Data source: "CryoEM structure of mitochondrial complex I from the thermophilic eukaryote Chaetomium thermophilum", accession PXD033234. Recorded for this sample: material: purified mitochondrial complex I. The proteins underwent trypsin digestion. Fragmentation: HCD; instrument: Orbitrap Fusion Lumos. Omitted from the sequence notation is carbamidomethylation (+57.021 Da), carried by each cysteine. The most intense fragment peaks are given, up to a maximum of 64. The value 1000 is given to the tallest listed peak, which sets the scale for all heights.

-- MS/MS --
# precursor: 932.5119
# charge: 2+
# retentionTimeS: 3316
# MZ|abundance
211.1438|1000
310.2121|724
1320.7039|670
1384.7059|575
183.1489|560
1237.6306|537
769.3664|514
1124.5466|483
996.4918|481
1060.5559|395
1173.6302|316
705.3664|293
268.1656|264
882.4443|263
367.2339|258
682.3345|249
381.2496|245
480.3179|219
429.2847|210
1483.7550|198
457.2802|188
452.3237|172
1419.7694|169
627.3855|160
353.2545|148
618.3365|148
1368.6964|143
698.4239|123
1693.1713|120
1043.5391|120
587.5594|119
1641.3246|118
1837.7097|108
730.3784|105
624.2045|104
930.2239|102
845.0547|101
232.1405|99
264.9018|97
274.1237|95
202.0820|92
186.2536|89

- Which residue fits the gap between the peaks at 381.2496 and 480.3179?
  The step is 99.0683; valine (V) has residue mass 99.0684 and matches it.

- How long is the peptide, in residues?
  Peptide length = 17 residues.

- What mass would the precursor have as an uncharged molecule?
  1863.009 Da, which is the difference m/z − 1.00728 multiplied by 2.

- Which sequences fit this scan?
  GIPLVFLQNISGFM(+15.99)VGR, 0.99

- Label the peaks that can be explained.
  232.1405 y2; 268.1656 b3; 310.2121 int PLV; 353.2545 a4; 381.2496 b4; 452.3237 a5; 457.2802 int PLVF; 480.3179 b5; 618.3365 y6-CH4SO; 627.3855 b6; 682.3345 y6; 698.4239 int PLVFLQ; 705.3664 y7-CH4SO; 769.3664 y7; 882.4443 y8; 996.4918 y9; 1060.5559 y10-CH4SO; 1124.5466 y10; 1173.6302 y11-CH4SO; 1237.6306 y11; 1320.7039 y12-CH4SO; 1384.7059 y12; 1419.7694 y13-CH4SO

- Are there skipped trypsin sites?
  No site was missed.

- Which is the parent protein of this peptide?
  methylcrotonoyl-CoA carboxylase (CTHT_0013320, G0S1E6, Chaetomium thermophilum), residues 455 to 471.

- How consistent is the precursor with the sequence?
  The calculated m/z equals 932.5111; accordingly, the error equals +0.8 ppm.